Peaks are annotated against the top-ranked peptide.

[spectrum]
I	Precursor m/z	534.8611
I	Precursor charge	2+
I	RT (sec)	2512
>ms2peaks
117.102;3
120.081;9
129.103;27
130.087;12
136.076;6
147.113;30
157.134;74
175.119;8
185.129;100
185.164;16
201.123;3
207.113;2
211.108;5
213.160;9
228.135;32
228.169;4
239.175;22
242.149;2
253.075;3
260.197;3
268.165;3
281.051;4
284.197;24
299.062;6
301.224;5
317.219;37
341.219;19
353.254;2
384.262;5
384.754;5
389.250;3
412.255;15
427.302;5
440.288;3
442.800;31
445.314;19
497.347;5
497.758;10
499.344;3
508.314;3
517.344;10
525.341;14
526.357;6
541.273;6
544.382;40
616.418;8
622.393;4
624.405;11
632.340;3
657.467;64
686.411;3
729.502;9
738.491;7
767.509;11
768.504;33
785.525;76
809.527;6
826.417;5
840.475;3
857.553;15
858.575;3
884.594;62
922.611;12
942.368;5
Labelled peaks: 147.11 -> y1, 260.20 -> y2, 317.22 -> y3, 445.31 -> y4, 544.38 -> y5, 657.47 -> y6, 785.53 -> y7, 884.59 -> y8, 442.80 -> y8 2+, 499.34 -> y9 2+, 185.13 -> b2, 284.20 -> b3, 412.26 -> b4, 525.34 -> b5, 624.41 -> b6, 809.53 -> b8, 922.61 -> b9, 129.10 -> y1-H2O, 130.09 -> y1-NH3, 427.30 -> y4-H2O, 768.50 -> y7-NH3, 384.75 -> y7-NH3 2+, 508.31 -> b5-NH3, 157.13 -> a2, 384.26 -> a4, 497.35 -> a5, 185.16 -> internal LV-CO, 213.16 -> internal LV, 228.14 -> internal VQ, 228.17 -> internal VK, 242.15 -> internal QI, 341.22 -> internal LVQ, 440.29 -> internal VQIV
Top candidate: ALVQIVKGLK
Match probability: 0.99
Runners-up: none in contention
Modified residues: none
Calculated monoisotopic mass: 1067.7067 Da
Mass error: +0.9 ppm
Backbone bonds with an ion: 9 of 9
Protein match: Cystatin-F (CST7, O76096)
Position in protein: 78-87
Residues whose order the peaks leave open: none

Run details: Sample origin: Homo sapiens. Enzyme: trypsin. Fragmentation type: HCD.